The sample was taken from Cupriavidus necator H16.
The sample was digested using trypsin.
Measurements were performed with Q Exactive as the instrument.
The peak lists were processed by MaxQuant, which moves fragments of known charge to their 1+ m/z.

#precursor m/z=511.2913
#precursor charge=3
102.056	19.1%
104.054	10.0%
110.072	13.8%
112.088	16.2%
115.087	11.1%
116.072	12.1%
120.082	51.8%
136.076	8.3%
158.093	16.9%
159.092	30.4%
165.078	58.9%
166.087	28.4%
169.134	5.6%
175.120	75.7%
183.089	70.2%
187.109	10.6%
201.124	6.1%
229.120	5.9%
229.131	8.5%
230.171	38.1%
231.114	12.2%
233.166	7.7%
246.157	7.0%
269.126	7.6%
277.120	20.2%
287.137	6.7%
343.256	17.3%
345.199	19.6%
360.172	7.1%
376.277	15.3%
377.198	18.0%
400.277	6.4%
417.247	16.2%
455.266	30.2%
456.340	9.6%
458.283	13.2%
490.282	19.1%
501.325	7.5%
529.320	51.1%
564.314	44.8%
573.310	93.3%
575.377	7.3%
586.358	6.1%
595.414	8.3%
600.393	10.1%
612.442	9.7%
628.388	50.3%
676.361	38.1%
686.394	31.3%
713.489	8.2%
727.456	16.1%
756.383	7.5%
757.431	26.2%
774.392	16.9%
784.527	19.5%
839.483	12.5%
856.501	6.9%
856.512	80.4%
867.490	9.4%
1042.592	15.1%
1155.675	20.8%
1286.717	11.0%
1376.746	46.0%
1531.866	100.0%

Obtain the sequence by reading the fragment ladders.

At charge 3+, a precursor m/z of 511.2913 gives a neutral mass of 1530.852 Da.

Beginning at water plus a proton (19.018), read the y ions from the C-terminus:
y1 175.120: +156.102 = R
y2 246.157: +71.037 = A
y3 377.198: +131.041 = M
y4 490.282: +113.084 = L/I
y5 676.361: +186.079 = W
From the last y ion to the intact peptide (MH+): 855.50 = residues left unassigned

We read the b series from the N-terminus, starting from a proton (1.007):
b1 343.256: +342.249 = L/I with the terminal +229.16
b2 456.340: +113.084 = L/I
b3 612.442: +156.102 = R
b5 856.512: +244.070 = a gap that may be D + E, or M(+15.99) + P (this step gives no order)
b6 1042.592: +186.080 = W
b7 1155.675: +113.083 = L/I
b8 1286.717: +131.042 = M
From the last b ion up to MH+ less water: 227.13 = a gap that may be A + R, or L/I + N, or Q + V (this step gives no order)

These steps get as far as [TMT6plex]-LLR<244.070>WLMAR, leaving the gaps open. L = Leu or Ile.

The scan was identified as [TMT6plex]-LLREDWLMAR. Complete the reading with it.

244.070 = ED (calculated 244.070)
Whole peptide: calculated 1530.854 Da, measured 1530.852.

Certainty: 0.99
Matched peaks: precursor+ at 1531.866, b5+ at 856.512, y1+ at 175.120, tag ion at 230.171, y5+ at 676.361, imm W at 159.092, b7+ at 1155.675, imm E at 102.056, y4+ at 490.282, y3+ at 377.198, b1+ at 343.256, y1-NH3+ at 158.093, imm R-NH3 at 112.088, b6+ at 1042.592, b5-NH3+ at 839.483, b8+ at 1286.717, imm M at 104.054, b3+ at 612.442, b2+ at 456.340, y2-NH3+ at 229.131, b3-NH3+ at 595.414, y3-NH3+ at 360.172, y2+ at 246.157